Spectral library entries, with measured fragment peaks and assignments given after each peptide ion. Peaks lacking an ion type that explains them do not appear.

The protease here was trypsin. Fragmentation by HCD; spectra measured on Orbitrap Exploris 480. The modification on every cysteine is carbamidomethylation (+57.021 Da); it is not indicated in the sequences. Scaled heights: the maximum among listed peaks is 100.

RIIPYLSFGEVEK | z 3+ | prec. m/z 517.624
BEGIN PEAKS
m/z = 120.081 | intensity = 46 | ann = immonium F;
m/z = 129.102 | intensity = 17 | ann = y1-H2O;
m/z = 130.086 | intensity = 5 | ann = y1-NH3;
m/z = 136.076 | intensity = 6 | ann = immonium Y;
m/z = 147.113 | intensity = 13 | ann = y1;
m/z = 173.128 | intensity = 26 | ann = internal LS-CO;
m/z = 187.072 | intensity = 6 | ann = internal GE;
m/z = 201.124 | intensity = 10 | ann = internal LS;
m/z = 207.112 | intensity = 19 | ann = internal SF-CO;
m/z = 229.119 | intensity = 3 | ann = internal EV;
m/z = 235.108 | intensity = 9 | ann = internal SF;
m/z = 240.668 | intensity = 11 | ann = b4^2+;
m/z = 258.144 | intensity = 12 | ann = y2-H2O;
m/z = 270.192 | intensity = 5 | ann = b2;
m/z = 276.156 | intensity = 9 | ann = y2;
m/z = 286.141 | intensity = 7 | ann = internal GEV;
m/z = 334.140 | intensity = 5 | ann = internal FGE;
m/z = 354.681 | intensity = 4 | ann = y6^2+;
m/z = 355.283 | intensity = 8 | ann = a3;
m/z = 375.224 | intensity = 11 | ann = y3;
m/z = 383.276 | intensity = 66 | ann = b3;
m/z = 421.172 | intensity = 10 | ann = internal SFGE;
m/z = 561.287 | intensity = 37 | ann = y5;
m/z = 615.399 | intensity = 36 | ann = a5;
m/z = 643.393 | intensity = 100 | ann = b5;
m/z = 708.357 | intensity = 19 | ann = y6;
m/z = 728.481 | intensity = 11 | ann = a6;
m/z = 756.473 | intensity = 14 | ann = b6;
m/z = 795.389 | intensity = 46 | ann = y7;
m/z = 825.502 | intensity = 6 | ann = b7-H2O;
m/z = 843.510 | intensity = 6 | ann = b7;
m/z = 908.477 | intensity = 7 | ann = y8
END PEAKS
Probability correct: 99%

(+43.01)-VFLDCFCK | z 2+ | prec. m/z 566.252
BEGIN PEAKS
m/z = 120.081 | intensity = 100 | ann = immonium F;
m/z = 129.102 | intensity = 4 | ann = y1-H2O;
m/z = 130.086 | intensity = 5 | ann = y1-NH3;
m/z = 133.043 | intensity = 6 | ann = immonium C(cam);
m/z = 143.081 | intensity = 44 | ann = b1;
m/z = 147.113 | intensity = 8 | ann = y1;
m/z = 201.123 | intensity = 1 | ann = internal LD-CO;
m/z = 229.117 | intensity = 2 | ann = internal LD;
m/z = 233.164 | intensity = 12 | ann = internal FL-CO;
m/z = 261.159 | intensity = 4 | ann = internal FL;
m/z = 276.065 | intensity = 9 | ann = internal DC;
m/z = 280.111 | intensity = 5 | ann = internal CF-CO;
m/z = 289.133 | intensity = 4 | ann = y2-H2O;
m/z = 290.119 | intensity = 2 | ann = y2-NH3;
m/z = 290.150 | intensity = 19 | ann = b2;
m/z = 307.143 | intensity = 36 | ann = y2;
m/z = 308.106 | intensity = 8 | ann = internal CF;
m/z = 376.187 | intensity = 5 | ann = internal FLD;
m/z = 389.148 | intensity = 7 | ann = internal LDC;
m/z = 421.680 | intensity = 1 | ann = y6^2+;
m/z = 423.132 | intensity = 6 | ann = internal DCF;
m/z = 454.211 | intensity = 16 | ann = y3;
m/z = 468.136 | intensity = 4 | ann = internal CFC;
m/z = 536.216 | intensity = 5 | ann = internal FLDC;
m/z = 583.163 | intensity = 2 | ann = internal DCFC;
m/z = 597.214 | intensity = 2 | ann = y4-NH3;
m/z = 614.242 | intensity = 32 | ann = y4;
m/z = 711.259 | intensity = 2 | ann = y5-H2O;
m/z = 712.245 | intensity = 3 | ann = y5-NH3;
m/z = 729.269 | intensity = 54 | ann = y5;
m/z = 824.342 | intensity = 2 | ann = y6-H2O;
m/z = 842.353 | intensity = 50 | ann = y6;
m/z = 989.421 | intensity = 43 | ann = y7
END PEAKS
Probability correct: 85%

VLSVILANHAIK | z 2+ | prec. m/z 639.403
BEGIN PEAKS
m/z = 129.102 | intensity = 11 | ann = y1-H2O;
m/z = 130.086 | intensity = 13 | ann = y1-NH3;
m/z = 147.113 | intensity = 17 | ann = y1;
m/z = 159.113 | intensity = 21 | ann = internal SV-CO;
m/z = 185.165 | intensity = 100 | ann = a2;
m/z = 187.107 | intensity = 16 | ann = internal SV;
m/z = 199.180 | intensity = 5 | ann = internal IL-CO;
m/z = 201.123 | intensity = 8 | ann = internal LS;
m/z = 209.103 | intensity = 4 | ann = internal HA;
m/z = 213.159 | intensity = 59 | ann = b2;
m/z = 227.175 | intensity = 5 | ann = internal IL;
m/z = 252.109 | intensity = 3 | ann = internal NH;
m/z = 260.196 | intensity = 7 | ann = y2;
m/z = 282.181 | intensity = 53 | ann = b3-H2O;
m/z = 300.192 | intensity = 48 | ann = b3;
m/z = 323.146 | intensity = 14 | ann = internal ANH;
m/z = 331.233 | intensity = 8 | ann = y3;
m/z = 371.265 | intensity = 6 | ann = a4;
m/z = 381.249 | intensity = 22 | ann = b4-H2O;
m/z = 383.734 | intensity = 4 | ann = y7^2+;
m/z = 394.183 | intensity = 11 | ann = internal ANHA;
m/z = 399.260 | intensity = 8 | ann = b4;
m/z = 413.275 | intensity = 8 | ann = internal LSVI;
m/z = 436.230 | intensity = 8 | ann = internal LANH;
m/z = 440.273 | intensity = 9 | ann = y8^2+;
m/z = 468.292 | intensity = 16 | ann = y4;
m/z = 494.334 | intensity = 3 | ann = b5-H2O;
m/z = 512.344 | intensity = 4 | ann = b5;
m/z = 533.325 | intensity = 8 | ann = y10^2+;
m/z = 565.309 | intensity = 3 | ann = y5-NH3;
m/z = 582.336 | intensity = 16 | ann = y5;
m/z = 636.345 | intensity = 4 | ann = y6-NH3;
m/z = 653.373 | intensity = 45 | ann = y6;
m/z = 749.433 | intensity = 4 | ann = y7-NH3;
m/z = 766.457 | intensity = 68 | ann = y7;
m/z = 862.517 | intensity = 6 | ann = y8-NH3;
m/z = 879.540 | intensity = 66 | ann = y8;
m/z = 978.607 | intensity = 15 | ann = y9;
m/z = 1018.610 | intensity = 3 | ann = b10;
m/z = 1048.622 | intensity = 7 | ann = y10-NH3;
m/z = 1065.641 | intensity = 60 | ann = y10;
m/z = 1178.717 | intensity = 4 | ann = y11
END PEAKS
Probability correct: 99%